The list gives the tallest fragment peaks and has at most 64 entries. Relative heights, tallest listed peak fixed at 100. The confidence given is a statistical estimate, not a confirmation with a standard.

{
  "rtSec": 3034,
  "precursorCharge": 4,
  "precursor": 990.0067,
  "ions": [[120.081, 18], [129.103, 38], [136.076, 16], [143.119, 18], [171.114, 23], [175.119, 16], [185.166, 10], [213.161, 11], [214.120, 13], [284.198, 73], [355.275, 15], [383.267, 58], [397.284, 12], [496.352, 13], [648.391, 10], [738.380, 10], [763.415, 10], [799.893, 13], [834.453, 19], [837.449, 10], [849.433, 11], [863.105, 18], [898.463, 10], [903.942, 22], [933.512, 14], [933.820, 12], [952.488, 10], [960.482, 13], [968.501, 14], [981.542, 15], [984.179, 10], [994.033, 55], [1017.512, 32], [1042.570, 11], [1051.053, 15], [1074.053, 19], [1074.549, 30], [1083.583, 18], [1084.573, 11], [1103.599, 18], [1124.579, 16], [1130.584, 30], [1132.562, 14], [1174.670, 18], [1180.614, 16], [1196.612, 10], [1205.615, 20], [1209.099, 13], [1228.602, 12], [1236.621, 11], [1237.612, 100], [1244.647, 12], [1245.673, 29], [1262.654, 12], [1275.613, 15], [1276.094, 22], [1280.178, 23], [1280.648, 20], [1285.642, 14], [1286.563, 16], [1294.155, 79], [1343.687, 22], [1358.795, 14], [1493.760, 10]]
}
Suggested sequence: TIHMVGIGGSGMSGIAEVLLNLGYAVHGSDMSDSAVVRR
Confidence in the match: highly likely
Formula: C168H278N50O54S3 | Precursor error: +6.8 ppm | Explained intensity: 22% | Backbone bonds with an ion: 11 of 38 | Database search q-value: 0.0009 | Source protein: UDP-N-acetylmuramate--L-alanine ligase (murC, P61678) | Residues: 7-45 | Organism: Nitratidesulfovibrio vulgaris
Interpreted peaks: 175.119 y1; 903.942 y17++; 960.482 y18++; 1017.512 y19++; 1074.053 y20++; 1130.584 y21++; 1244.647 y23++; 1280.178 y24++; 1228.602 b13; 1285.642 b14; 799.893 b17++; 849.433 b18++; 1493.760 y29-H2O++; 1262.654 b26-NH3++; 136.076 Y immonium; 1074.549 y20++ isotope

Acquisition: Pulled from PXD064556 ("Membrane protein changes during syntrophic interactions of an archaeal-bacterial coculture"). Organisms in this study: Nitratidesulfovibrio vulgaris str. Hildenborough and Methanococcus maripaludis S2. The digest was prepared with trypsin. MS/MS on Orbitrap Exploris 480, fragmentation by HCD.